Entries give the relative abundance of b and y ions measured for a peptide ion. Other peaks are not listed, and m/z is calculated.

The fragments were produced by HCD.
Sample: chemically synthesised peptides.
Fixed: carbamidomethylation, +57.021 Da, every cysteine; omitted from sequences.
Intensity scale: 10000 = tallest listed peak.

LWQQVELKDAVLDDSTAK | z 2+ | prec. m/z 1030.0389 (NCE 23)
300.171 (1086) b2
319.198 (983) y3
406.230 (6875) y4
428.229 (1779) b3
521.257 (7764) y5
556.288 (970) b4
636.284 (3853) y6
655.356 (4824) b5
749.368 (5581) y7
784.399 (3804) b6
848.436 (1478) y8
880.457 (10000) y16 2+
897.483 (4546) b7
919.473 (5513) y9
956.986 (1004) b17 2+
973.497 (1192) y17 2+
1034.500 (9512) y10
1140.605 (4238) b9
1162.595 (4497) y11
1275.679 (5239) y12
1310.710 (1953) b11
1404.722 (5811) y13
1538.821 (1083) b13

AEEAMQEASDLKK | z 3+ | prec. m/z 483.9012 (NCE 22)
147.113 (152) y1
194.650 (33) y3 2+
201.087 (2903) b2
275.208 (93) y2
295.679 (25) y5 2+
330.130 (330) b3
331.198 (94) y6 2+
388.292 (129) y3
395.719 (71) y7 2+
401.167 (201) b4
459.748 (277) y8 2+
503.319 (93) y4
525.268 (869) y9 2+
532.207 (174) b5
560.787 (2059) y10 2+
590.351 (402) y5
625.308 (10000) y11 2+
660.266 (102) b6
661.388 (437) y6
689.830 (1617) y12 2+
789.308 (119) b7
790.430 (432) y7
918.489 (211) y8
1049.530 (67) y9

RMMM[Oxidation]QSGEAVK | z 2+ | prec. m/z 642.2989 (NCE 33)
147.113 (10000) y1
246.181 (4482) y2
317.218 (2769) y3
419.189 (1311) b3
484.193 (2152) b8 2+
519.712 (1090) b9 2+
781.315 (1686) b6
838.337 (2703) b7
967.379 (7812) b8
1038.417 (9487) b9
1137.485 (1696) b10

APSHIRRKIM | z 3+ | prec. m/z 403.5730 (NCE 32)
150.058 (278) y1
169.097 (629) b2
263.142 (172) y2
408.765 (290) y6 2+
477.295 (2047) y7 2+
520.811 (10000) y8 2+
569.337 (7627) y9 2+

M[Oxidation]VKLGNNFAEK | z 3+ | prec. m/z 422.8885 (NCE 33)
147.113 (8989) y1
174.100 (83) y3 2+
247.111 (1192) b2
247.634 (718) y4 2+
276.155 (4043) y2
304.656 (112) y5 2+
330.181 (154) b6 2+
347.193 (10000) y3
375.206 (562) b3
387.202 (363) b7 2+
446.730 (294) y8 2+
460.737 (83) b8 2+
488.290 (440) b4
494.261 (5327) y4
510.777 (1017) y9 2+
545.312 (1174) b5
560.311 (255) y10 2+
608.304 (1843) y5
659.354 (1160) b6
722.347 (365) y6
773.397 (1208) b7
779.368 (1434) y7
892.452 (959) y8

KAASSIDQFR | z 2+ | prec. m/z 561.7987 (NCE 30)
175.119 (861) y1
200.139 (1476) b2
271.176 (916) b3
322.187 (271) y2
358.208 (462) b4
445.241 (300) b5
450.246 (3179) y3
558.325 (359) b6
565.273 (1565) y4
673.352 (1198) b7
678.357 (1198) y5
765.389 (2837) y6
801.410 (248) b8
852.421 (4705) y7
923.458 (10000) y8
948.479 (133) b9
994.495 (9629) y9

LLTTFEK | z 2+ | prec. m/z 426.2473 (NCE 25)
147.113 (228) y1
227.175 (1876) b2
276.155 (353) y2
313.163 (56) y5 2+
328.223 (134) b3
369.705 (75) y6 2+
423.224 (700) y3
524.271 (751) y4
625.319 (10000) y5
705.382 (19) b6
738.403 (2418) y6

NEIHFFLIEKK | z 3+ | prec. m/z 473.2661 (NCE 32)
138.108 (384) y2 2+
147.113 (3523) y1
202.629 (100) y3 2+
244.093 (2014) b2
259.171 (2035) y4 2+
275.208 (7251) y2
315.713 (880) y5 2+
321.156 (158) b5 2+
357.177 (297) b3
389.247 (467) y6 2+
404.250 (5615) y3
462.781 (573) y7 2+
494.236 (1117) b4
517.334 (10000) y4
531.311 (7646) y8 2+
587.853 (2688) y9 2+
630.419 (3860) y5
641.304 (1417) b5
652.374 (1013) y10 2+
777.487 (2805) y6
788.373 (1328) b6
901.457 (740) b7
924.555 (4233) y7
1061.614 (440) y8

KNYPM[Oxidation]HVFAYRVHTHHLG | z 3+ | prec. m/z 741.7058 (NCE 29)
136.074 (1551) Y immonium
189.123 (820) y2
243.145 (2024) b2
326.182 (8454) y3
406.208 (5534) b3
463.241 (1773) y4
503.261 (801) b4
564.289 (824) y5
669.347 (2407) y11 2+
787.410 (2705) y13 2+
800.416 (1292) y7
830.414 (1768) b13 2+
860.928 (1069) y14 2+
880.938 (1143) b14 2+
909.454 (10000) y15 2+
949.468 (9037) b15 2+
990.986 (3243) y16 2+
1048.008 (3749) y17 2+
1337.686 (993) y11

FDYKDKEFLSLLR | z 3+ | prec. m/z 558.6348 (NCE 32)
175.119 (1209) y1
201.147 (51) y3 2+
244.663 (67) y4 2+
263.103 (2659) b2
288.203 (953) y2
301.205 (169) y5 2+
374.739 (82) y6 2+
399.195 (119) b6 2+
401.287 (1428) y3
426.166 (191) b3
463.716 (789) b7 2+
488.319 (10000) y4
503.308 (382) y8 2+
537.251 (770) b8 2+
554.261 (157) b4
560.822 (714) y9 2+
593.793 (328) b9 2+
601.403 (4729) y5
624.869 (2245) y10 2+
637.309 (62) b10 2+
669.288 (446) b5
706.401 (3938) y11 2+
748.472 (3235) y6
763.914 (2739) y12 2+
797.383 (340) b6
877.514 (1377) y7
926.425 (908) b7
1005.609 (543) y8
1073.494 (260) b8
1120.636 (1117) y9
1186.578 (69) b9